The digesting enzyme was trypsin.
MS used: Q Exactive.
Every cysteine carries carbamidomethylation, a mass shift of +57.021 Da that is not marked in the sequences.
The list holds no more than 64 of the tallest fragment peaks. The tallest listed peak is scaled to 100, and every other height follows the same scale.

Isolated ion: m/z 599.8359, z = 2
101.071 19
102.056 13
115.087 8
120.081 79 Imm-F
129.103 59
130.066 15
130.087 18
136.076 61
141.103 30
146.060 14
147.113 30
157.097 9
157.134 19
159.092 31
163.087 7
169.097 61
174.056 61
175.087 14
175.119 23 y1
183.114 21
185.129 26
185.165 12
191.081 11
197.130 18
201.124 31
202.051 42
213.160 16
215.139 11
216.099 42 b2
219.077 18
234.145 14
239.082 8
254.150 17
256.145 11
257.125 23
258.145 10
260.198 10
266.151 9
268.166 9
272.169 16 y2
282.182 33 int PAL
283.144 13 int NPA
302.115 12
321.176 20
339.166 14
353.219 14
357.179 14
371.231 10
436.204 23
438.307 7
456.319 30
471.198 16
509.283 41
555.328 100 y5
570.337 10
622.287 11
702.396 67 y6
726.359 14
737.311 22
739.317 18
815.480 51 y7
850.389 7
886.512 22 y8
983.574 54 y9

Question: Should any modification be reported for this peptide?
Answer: No modifications to list.

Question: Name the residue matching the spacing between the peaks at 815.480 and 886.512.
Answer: Spacing 71.032 -> alanine (A), residue mass 71.037.

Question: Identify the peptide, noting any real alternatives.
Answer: TNPALFPSVPR
Assignment confidence: 99%
Alternative assignments: none found

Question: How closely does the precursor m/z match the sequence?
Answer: Using the theoretical m/z of 599.8326, one obtains an error of +5.5 ppm.